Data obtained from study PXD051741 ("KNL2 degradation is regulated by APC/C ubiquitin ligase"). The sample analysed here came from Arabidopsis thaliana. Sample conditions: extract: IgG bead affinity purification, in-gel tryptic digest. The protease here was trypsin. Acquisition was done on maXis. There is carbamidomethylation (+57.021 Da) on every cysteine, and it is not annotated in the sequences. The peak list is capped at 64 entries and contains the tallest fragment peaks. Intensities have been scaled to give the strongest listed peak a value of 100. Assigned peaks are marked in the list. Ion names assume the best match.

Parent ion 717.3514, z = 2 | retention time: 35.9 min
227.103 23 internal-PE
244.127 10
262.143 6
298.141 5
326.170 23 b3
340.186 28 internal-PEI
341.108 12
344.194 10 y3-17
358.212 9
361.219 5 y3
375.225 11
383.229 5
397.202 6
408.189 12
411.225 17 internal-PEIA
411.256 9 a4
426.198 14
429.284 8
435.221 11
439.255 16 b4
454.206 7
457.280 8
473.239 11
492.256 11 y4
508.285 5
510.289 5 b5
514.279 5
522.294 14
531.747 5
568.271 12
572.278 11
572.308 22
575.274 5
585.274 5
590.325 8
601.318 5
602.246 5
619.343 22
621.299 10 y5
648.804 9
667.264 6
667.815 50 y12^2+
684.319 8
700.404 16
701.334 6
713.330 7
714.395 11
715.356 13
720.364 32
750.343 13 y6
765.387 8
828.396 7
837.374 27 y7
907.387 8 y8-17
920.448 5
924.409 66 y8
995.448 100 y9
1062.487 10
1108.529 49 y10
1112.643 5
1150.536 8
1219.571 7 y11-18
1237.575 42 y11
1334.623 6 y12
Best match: VPEIASSEEMVSR [near certain]
Modifications: none; Molecular formula: C59H100N16O23S; Calculated mass: 1432.6868 Da; Share of listed intensity explained: 56%; Bonds covered: 10 of 12; Stretches of unproven order: V11-R13